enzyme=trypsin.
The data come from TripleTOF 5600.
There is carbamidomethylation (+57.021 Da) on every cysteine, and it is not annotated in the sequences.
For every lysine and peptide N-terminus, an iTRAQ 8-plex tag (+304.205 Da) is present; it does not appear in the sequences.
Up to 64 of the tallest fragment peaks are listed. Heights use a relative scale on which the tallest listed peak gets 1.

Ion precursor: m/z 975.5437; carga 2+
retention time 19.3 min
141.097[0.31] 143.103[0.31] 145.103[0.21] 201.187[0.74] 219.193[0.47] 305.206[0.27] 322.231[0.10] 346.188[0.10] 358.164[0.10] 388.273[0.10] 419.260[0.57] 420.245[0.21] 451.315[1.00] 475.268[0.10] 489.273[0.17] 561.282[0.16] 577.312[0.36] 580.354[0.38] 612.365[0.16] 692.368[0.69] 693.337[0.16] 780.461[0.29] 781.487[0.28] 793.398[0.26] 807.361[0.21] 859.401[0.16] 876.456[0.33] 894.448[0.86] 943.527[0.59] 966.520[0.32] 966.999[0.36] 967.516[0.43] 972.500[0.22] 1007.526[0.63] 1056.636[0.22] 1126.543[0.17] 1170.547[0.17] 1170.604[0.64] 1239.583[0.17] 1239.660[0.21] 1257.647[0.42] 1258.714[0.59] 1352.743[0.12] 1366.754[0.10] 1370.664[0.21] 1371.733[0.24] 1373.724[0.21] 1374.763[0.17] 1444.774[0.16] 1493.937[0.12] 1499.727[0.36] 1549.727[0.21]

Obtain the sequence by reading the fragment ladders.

Charge 2+ and m/z 975.5437 put the neutral mass of the precursor at 1949.073 Da.

y series read C-terminus first; origin at water plus a proton (19.018):
y1 451.315: +432.297 = K(+304.21)
y2 580.354: +129.039 = E
y 943.527: +363.173 = an unassigned stretch
y 1258.714: +315.187 = an unassigned stretch
y 1373.724: +115.010 = D
y 1444.774: +71.050 = A
Mass difference, last y ion to MH+: 505.31 = an unassigned stretch

b series from the N-terminal end, starting value H+ (1.007):
b1 419.260: +418.253 = N with the terminal +304.21
b 793.398: +374.138 = an unassigned stretch
b 894.448: +101.050 = T
b 1007.526: +113.078 = L/I
b 1170.604: +163.078 = Y
b 1257.647: +87.043 = S
From the final b ion to the full peptide (MH+, water subtracted): 674.42 = an unassigned stretch

Across the two ladders, b 419.260 to the complement of y 1444.774: 87.05 = S
Across the two ladders, b 793.398 to the complement of y 1258.714: 101.02 = T
Across the two ladders, b 1257.647 to the complement of y 580.354: 113.09 = L/I

The matched peptide reads NSADTTIYSIEK and has a calculated mass of 1949.057 Da. Caveat: nothing in these steps tells L from I.

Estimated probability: 99%
Labelled peaks: y1 (451.315) | b6 (894.448) | b8 (1170.604) | b7 (1007.526) | y5 (943.527) | y8 (1258.714) | b1 (419.260) | b9 (1257.647) | y2 (580.354) | b11 (1499.727) | parent-H2O^2+ (966.520) | b5 (793.398) | y6 (1056.636) | y9 (1373.724) | y10 (1444.774)